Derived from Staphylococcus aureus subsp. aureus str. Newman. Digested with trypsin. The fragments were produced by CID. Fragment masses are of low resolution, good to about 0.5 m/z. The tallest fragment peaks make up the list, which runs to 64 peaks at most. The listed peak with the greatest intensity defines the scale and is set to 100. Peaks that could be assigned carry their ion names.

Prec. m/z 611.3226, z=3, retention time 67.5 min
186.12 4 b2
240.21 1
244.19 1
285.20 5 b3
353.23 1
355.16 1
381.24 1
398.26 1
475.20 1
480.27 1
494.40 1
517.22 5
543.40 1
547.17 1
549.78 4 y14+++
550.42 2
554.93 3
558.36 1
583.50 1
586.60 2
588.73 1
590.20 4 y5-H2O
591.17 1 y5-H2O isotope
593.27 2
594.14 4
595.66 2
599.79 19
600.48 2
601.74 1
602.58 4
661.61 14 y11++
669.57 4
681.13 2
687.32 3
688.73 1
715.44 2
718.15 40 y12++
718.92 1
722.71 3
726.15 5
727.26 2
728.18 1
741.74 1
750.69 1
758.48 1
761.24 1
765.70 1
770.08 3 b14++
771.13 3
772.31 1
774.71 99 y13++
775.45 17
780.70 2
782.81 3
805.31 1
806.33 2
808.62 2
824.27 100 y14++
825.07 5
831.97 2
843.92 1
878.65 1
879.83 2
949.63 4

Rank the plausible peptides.
GQVLINNEKDLQEGFK
Reliability: high

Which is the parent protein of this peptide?
N5-carboxyaminoimidazole ribonucleotide synthase (purK, Q99V32), residues 158 to 173.

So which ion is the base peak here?
Identity of m/z 824.27: y14++ - the last 14 residues (VLINNEKDLQEGFK), charge 2+.

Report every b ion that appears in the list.
b2, b3 and b14.

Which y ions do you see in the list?
y11, y12, y13 and y14.